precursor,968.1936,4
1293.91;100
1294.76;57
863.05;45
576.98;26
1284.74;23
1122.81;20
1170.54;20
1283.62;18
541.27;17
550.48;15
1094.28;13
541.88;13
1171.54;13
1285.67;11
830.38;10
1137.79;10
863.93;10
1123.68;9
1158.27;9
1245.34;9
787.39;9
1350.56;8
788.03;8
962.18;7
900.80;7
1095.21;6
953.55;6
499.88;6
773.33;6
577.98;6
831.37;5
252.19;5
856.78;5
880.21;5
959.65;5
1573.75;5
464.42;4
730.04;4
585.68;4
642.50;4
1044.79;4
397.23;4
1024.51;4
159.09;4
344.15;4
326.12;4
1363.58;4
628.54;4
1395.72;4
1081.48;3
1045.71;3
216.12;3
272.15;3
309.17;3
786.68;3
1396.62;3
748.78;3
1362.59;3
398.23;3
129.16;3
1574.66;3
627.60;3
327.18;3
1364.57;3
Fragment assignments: 953.55 y8, 1024.51 y9 +A, 1395.72 y12 +GQW, 1094.28 y20^2, 1122.81 y21^2 +G, 1158.27 y22^2 +A, 1245.34 y24^2 +SS, 1293.91 y25^2 +P, 863.05 y25^3, 272.15 b2 +DR, 773.33 b6, 830.38 b7 +G, 464.42 b8^2 +P, 499.88 b9^2 +A, 550.48 b10^2 +T, 1170.54 b11 +A, 1283.62 b12 +L, 642.50 b12^2, 787.39 b24^3, 129.16 y1-H2O, 1284.74 y25-H2O^2, 1081.48 b10-H2O, 541.27 b10-H2O^2, 576.98 b11-H2O^2, 1362.59 b13-H2O, 1363.58 b13-NH3, 159.09 immonium W, 831.37 b7 13C, 1171.54 b11 13C, 1364.57 b13-NH3 13C, 1396.62 y12 13C
Putative IDs:
* DRWDEAGPATALPSSAGPGQGHEADGQWATSEFREGK picked at isotope +1: uncertain, 55%
* DRWDEAGPATALPSSAGPGQGHEADGQ[Deamidated]WATSEFREGK: outside chance, 15%
* DRWDEAGPATALPSSAGPGQ[Deamidated]GHEADGQWATSEFREGK: outside chance, 10%
Measured neutral mass: 3868.745 Da (M+1 peak)

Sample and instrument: Species: Mus musculus. Sample conditions: strain: TX1072 female embryonic stem cell line or derived clone; material: embryonic stem cell nuclear extract; extract: anti-FLAG immunoprecipitation, on-bead digest. Digest: trypsin. Instrument: Orbitrap Fusion (fragmentation by HCD). Fragment tolerance: 0.5 m/z.